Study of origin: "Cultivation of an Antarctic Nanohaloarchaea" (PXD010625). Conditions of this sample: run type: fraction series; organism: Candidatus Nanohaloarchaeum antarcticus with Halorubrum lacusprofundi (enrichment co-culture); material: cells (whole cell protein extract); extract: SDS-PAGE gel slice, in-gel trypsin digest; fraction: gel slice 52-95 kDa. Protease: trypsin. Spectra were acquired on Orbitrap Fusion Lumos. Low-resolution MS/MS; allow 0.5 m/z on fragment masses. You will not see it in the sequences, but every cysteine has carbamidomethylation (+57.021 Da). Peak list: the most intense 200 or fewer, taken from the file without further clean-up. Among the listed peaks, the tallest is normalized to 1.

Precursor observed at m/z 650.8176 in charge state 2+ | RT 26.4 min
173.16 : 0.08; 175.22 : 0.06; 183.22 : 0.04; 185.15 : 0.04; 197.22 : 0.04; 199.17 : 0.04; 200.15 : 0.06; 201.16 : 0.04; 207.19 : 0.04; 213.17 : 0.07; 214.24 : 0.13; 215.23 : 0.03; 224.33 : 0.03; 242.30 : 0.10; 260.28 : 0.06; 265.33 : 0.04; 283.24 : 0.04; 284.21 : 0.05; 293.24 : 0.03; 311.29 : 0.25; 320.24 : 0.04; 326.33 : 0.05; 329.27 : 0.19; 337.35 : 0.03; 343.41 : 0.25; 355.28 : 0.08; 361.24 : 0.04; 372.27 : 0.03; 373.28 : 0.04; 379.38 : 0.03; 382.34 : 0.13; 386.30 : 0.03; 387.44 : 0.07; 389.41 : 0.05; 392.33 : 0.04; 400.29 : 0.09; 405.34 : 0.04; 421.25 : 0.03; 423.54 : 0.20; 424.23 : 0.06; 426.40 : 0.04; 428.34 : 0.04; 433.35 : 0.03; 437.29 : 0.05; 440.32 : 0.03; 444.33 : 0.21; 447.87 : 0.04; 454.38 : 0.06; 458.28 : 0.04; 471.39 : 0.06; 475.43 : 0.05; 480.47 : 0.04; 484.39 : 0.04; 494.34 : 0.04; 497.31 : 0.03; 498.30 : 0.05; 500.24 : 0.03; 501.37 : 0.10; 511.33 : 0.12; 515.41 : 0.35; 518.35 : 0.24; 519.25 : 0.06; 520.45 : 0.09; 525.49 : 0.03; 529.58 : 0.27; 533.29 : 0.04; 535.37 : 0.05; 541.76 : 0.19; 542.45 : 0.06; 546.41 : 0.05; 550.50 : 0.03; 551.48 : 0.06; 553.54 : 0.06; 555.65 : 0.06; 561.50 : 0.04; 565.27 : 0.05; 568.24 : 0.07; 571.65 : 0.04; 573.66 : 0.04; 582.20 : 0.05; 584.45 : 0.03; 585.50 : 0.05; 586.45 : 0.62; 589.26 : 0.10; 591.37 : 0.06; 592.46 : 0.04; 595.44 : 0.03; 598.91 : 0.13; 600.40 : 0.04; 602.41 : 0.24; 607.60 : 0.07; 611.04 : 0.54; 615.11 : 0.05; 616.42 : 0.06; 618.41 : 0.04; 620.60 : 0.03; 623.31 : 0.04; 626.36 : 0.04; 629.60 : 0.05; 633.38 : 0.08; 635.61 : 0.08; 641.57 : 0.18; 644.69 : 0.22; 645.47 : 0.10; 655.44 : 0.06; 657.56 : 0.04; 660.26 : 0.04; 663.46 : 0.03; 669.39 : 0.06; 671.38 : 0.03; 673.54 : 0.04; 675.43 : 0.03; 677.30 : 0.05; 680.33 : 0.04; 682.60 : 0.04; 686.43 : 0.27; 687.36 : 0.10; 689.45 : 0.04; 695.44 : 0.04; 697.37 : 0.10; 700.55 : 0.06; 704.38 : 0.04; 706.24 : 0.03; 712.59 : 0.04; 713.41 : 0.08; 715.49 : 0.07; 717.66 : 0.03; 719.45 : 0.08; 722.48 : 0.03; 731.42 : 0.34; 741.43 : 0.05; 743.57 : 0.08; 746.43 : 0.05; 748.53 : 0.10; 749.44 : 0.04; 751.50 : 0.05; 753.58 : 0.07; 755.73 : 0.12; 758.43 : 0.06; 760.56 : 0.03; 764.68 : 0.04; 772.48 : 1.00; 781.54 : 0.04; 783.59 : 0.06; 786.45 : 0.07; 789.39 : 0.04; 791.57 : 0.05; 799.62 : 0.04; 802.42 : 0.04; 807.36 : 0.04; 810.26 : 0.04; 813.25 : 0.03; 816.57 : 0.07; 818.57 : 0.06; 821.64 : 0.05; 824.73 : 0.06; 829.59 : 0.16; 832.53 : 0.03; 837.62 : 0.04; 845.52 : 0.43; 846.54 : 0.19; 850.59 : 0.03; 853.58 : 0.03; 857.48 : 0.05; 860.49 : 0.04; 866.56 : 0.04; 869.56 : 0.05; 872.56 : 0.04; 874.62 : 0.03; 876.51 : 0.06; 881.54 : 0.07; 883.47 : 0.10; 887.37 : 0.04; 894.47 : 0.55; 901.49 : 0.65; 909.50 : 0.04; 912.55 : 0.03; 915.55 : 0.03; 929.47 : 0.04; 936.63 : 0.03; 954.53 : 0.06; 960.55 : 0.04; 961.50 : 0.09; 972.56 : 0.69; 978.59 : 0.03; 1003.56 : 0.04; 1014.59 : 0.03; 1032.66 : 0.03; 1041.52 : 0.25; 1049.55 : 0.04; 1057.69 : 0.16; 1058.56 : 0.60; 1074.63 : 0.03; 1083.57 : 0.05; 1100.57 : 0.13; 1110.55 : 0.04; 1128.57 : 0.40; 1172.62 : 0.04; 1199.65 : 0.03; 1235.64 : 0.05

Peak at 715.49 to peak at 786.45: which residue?
Taking the difference yields 70.96, in agreement with alanine (A), residue mass 71.04.

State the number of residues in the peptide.
Peptide length = 12 residues.

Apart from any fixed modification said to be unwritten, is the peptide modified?
No modification to report.

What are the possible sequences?
EAQAEWAATPAR [0.99]

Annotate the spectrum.
- 175.22: y1
- 343.41: y3
- 444.33: y4
- 515.41: y5
- 586.45: y6
- 772.48: y7
- 901.49: y8
- 972.56: y9
- 1100.57: y10
- 329.27: b3
- 400.29: b4
- 715.49: b6
- 786.45: b7
- 857.48: b8
- 183.22: b2-H2O
- 311.29: b3-H2O
- 382.34: b4-H2O
- 511.33: b5-H2O
- 697.37: b6-H2O
- 173.16: a2
- 372.27: a4
- 501.37: a5

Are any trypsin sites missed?
No missed cleavages.

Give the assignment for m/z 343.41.
m/z 343.41 represents y3, namely the last 3 residues (PAR), charge 1+.

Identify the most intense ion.
Identity of m/z 772.48: y7 - the last 7 residues (WAATPAR), charge 1+.

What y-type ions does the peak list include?
y1, y3, y4, y5, y6, y7, y8, y9 and y10.